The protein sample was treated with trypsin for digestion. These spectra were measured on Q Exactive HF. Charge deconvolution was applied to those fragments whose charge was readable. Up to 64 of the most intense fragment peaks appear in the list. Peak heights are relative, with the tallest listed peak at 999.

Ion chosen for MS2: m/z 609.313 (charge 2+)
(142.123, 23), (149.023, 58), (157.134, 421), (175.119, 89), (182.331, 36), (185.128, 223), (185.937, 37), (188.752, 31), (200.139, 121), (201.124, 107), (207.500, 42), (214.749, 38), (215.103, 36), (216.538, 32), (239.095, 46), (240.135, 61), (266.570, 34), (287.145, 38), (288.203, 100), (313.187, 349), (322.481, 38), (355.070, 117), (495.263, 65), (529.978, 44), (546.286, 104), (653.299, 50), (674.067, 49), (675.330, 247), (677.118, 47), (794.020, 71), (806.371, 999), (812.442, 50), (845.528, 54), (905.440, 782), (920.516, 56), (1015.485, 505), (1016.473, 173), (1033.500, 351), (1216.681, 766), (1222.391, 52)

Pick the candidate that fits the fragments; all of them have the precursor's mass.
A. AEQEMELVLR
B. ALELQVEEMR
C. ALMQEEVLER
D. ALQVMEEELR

Candidate D, ALQVMEEELR. The number of matched b and y ions is 2 for A, 3 for B, 3 for C and 9 for D.

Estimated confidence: very high, 99%
Peaks accounted for:
806.371 y6
905.440 y7
1015.485 y8-H2O
157.134 a2
1033.500 y8
313.187 b3
675.330 y5
185.128 b2
1016.473 y8-NH3
546.286 y4
288.203 y2
175.119 y1